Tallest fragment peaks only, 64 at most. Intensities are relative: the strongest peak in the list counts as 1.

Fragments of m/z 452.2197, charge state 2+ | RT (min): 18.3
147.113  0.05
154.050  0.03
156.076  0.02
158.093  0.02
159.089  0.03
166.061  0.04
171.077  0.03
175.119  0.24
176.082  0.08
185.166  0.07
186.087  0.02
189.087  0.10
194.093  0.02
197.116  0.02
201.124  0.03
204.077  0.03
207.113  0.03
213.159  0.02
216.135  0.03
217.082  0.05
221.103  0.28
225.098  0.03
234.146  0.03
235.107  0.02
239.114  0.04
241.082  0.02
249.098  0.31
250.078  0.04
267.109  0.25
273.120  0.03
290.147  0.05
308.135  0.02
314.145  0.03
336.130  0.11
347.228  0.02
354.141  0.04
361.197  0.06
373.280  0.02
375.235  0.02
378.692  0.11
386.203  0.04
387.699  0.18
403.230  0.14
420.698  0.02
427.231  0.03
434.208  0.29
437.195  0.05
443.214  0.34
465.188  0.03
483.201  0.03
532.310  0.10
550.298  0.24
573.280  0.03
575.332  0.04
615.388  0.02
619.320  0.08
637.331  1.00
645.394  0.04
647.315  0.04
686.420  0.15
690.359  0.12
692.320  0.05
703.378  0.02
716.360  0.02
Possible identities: {"EHSFLDR": "confident"}
Mods: none; Molecular formula: C39H58N12O13; Theoretical neutral mass: 902.4246 Da; Matched intensity: 59%; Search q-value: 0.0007
Fragment assignments: {"y_1-NH3+": 158.093, "y_1+": 175.119, "internal SF-CO": 207.113, "internal HS": 225.098, "internal SF": 235.107, "a_2+": 239.114, "b_2-H2O+": 249.098, "b_2+": 267.109, "y_2-NH3+": 273.120, "y_2+": 290.147, "b_3-H2O+": 336.130, "b_3+": 354.141, "y_6-H2O++": 378.692, "y_3-NH3+": 386.203, "y_6++": 387.699, "y_3+": 403.230, "prec-H2O++": 443.214, "b_4-H2O+": 483.201, "y_4+": 550.298, "y_5-H2O+": 619.320, "y_5+": 637.331}

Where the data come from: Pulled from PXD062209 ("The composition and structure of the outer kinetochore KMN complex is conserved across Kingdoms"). Biological source: Arabidopsis thaliana. Conditions of this sample: material: cell suspension culture; extract: GSrhino affinity purification, on-bead digest. The digestion used trypsin. Instrument for these spectra: Q Exactive.